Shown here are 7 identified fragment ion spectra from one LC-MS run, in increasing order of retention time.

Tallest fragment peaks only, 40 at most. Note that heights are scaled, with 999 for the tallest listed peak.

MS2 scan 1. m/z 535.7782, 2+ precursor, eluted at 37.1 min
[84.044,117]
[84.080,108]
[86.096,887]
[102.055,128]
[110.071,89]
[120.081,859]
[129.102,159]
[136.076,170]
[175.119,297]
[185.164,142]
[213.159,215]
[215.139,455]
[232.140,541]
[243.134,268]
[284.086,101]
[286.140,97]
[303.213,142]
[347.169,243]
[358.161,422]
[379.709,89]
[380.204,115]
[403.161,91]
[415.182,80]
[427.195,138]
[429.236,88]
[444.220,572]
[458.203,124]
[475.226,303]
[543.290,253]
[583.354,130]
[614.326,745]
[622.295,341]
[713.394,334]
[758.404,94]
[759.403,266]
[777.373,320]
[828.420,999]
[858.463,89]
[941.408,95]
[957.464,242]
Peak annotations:
175.119,y1
232.140,y2
347.169,y3
444.220,y4
543.290,y5
614.326,y6
713.394,y7
828.420,y8
957.464,y9
243.134,b2
358.161,b3
427.195,y4-NH3
215.139,a2
286.140,int DVA
415.182,int EDVA
84.044,immonium E-H2O
86.096,immonium L/I
102.055,immonium E
Best match: IEDVAVPDGR 0.99

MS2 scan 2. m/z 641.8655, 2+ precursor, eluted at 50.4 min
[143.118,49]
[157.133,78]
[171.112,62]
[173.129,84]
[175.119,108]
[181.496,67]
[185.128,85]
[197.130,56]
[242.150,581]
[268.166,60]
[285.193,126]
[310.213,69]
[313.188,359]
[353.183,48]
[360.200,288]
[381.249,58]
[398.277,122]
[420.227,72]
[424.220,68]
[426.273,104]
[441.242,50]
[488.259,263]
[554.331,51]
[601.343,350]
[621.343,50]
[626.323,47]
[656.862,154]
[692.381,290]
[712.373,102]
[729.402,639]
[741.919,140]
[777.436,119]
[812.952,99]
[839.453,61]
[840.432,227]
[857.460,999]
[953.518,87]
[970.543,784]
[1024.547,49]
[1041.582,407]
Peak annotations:
175.119,y1
360.200,y3
488.259,y4
601.343,y5
729.402,y6
857.460,y7
970.543,y8
1041.582,y9
242.150,b3
313.188,b4
426.273,b5
554.331,b6
712.373,y6-NH3
840.432,y7-NH3
953.518,y8-NH3
1024.547,y9-NH3
285.193,a4
398.277,a5
143.118,int GL-CO
157.133,int LA-CO
171.112,int GL
185.128,int LA
Best match: AGLALQQLQGQR 0.99

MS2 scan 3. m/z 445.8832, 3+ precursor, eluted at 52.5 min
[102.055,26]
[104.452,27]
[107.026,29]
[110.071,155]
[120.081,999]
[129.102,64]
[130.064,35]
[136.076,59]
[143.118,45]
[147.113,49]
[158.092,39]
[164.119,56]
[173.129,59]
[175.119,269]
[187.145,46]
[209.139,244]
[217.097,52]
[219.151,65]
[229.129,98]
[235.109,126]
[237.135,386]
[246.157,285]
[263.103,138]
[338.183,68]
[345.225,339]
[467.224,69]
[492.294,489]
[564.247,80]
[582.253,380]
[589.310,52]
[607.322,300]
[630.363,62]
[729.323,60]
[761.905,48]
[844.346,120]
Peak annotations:
175.119,y1
246.157,y2
345.225,y3
492.294,y4
607.322,y5
237.135,b2
338.183,b3
467.224,b4
582.253,b5
729.323,b6
844.346,b7
158.092,y1-NH3
229.129,y2-NH3
589.310,y5-H2O
564.247,b5-H2O
209.139,a2
235.109,int DF-CO
263.103,int DF
102.055,immonium E
110.071,immonium H
120.081,immonium F
Best match: HVTEDFDFVAR 0.99

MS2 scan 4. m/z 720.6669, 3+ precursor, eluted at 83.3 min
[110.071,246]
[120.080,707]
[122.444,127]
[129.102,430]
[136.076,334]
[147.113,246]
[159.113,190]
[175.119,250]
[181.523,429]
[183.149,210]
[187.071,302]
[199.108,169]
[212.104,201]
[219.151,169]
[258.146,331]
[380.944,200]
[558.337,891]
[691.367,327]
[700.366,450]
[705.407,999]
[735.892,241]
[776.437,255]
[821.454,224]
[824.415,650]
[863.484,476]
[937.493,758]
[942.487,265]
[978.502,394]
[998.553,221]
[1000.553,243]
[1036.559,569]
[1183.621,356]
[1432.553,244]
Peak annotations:
175.119,y1
558.337,y6
705.407,y7
776.437,y8
863.484,y9
978.502,y10
700.366,y15^2
187.071,b2
691.367,y15-H2O^2
199.108,int TP
212.104,int PGG
120.080,immonium F
Best match: GEENDDTPGGPLDSAFGAAALR 0.90

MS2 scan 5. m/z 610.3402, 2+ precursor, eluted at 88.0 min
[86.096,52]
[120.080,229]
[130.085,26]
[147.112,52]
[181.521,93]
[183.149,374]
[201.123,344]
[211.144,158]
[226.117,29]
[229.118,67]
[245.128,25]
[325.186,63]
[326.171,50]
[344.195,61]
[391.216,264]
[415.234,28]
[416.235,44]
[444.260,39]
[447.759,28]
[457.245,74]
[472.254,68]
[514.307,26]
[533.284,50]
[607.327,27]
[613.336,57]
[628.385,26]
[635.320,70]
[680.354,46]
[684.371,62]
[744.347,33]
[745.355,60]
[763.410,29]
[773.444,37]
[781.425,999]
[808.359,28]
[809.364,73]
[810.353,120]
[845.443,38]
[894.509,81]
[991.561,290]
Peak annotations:
147.112,y1
457.245,y3
613.336,y5
684.371,y6
781.425,y7
391.216,y7^2
894.509,y8
447.759,y8^2
991.561,y9
229.118,b2
326.171,b3
130.085,y1-NH3
201.123,a2
183.149,int IP-CO
211.144,int IP
226.117,int PAG
325.186,int PAGV
472.254,int PAGVF
635.320,int PAGVFY
86.096,immonium L/I
120.080,immonium F
Best match: DIPLPAGVFYK 0.99

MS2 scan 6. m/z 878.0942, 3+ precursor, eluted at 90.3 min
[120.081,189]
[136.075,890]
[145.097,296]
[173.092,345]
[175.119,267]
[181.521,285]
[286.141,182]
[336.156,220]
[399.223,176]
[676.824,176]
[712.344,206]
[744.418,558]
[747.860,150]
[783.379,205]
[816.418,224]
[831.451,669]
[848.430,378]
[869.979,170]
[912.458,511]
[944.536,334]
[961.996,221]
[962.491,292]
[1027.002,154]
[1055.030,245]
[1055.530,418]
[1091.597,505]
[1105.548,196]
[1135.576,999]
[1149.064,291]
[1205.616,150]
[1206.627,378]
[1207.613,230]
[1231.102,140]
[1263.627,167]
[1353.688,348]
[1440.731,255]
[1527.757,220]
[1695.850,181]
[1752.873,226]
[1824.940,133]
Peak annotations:
175.119,y1
744.418,y6
831.451,y7
944.536,y8
1091.597,y9
1206.627,y10
1353.688,y11
1440.731,y12
1527.757,y13
1695.850,y15
848.430,y15^2
1752.873,y16
912.458,y17^2
961.996,y18^2
1055.030,y20^2
1105.548,y21^2
1149.064,y22^2
173.092,b2
336.156,b3
145.097,a2
286.141,int GEV
399.223,int LSPT
120.081,immonium F
136.075,immonium Y
962.491,y18^2 13C
1055.530,y20^2 13C
Best match: TAYSTGEVAGPASSFDFLSPTGWKR 0.99

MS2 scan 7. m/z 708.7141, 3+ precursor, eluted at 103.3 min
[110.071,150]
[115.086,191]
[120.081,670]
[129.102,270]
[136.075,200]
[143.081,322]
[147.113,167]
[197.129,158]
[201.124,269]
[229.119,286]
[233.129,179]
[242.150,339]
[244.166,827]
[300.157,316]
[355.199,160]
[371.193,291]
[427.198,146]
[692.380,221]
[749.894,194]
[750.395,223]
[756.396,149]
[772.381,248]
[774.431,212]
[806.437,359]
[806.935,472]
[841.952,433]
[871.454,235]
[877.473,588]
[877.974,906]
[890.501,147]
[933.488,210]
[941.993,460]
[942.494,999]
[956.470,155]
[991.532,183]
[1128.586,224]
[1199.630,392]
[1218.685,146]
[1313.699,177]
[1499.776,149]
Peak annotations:
147.113,y1
244.166,y2
772.381,y7
871.454,y8
1128.586,y10
1199.630,y11
692.380,y13^2
749.894,y14^2
806.437,y15^2
841.952,y16^2
877.473,y17^2
941.993,y18^2
991.532,y19^2
143.081,b2
242.150,b3
371.193,b4
129.102,y1-H2O
355.199,y3-H2O
933.488,y18-NH3^2
115.086,a2
201.124,int VE-CO
229.119,int VE
300.157,int AVE
750.395,y14^2 13C
806.935,y15^2 13C
877.974,y17^2 13C
942.494,y18^2 13C
Best match: AAVEAALDALAEKVQEAAEPK 0.99

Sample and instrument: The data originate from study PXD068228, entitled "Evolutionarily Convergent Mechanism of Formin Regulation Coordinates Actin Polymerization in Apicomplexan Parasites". In terms of species, the sample is from Toxoplasma gondii ME49. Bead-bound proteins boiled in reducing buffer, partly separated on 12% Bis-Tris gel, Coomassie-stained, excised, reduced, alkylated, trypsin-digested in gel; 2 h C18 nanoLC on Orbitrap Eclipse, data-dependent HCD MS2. Cleaved with trypsin. MS instrument: Orbitrap Eclipse.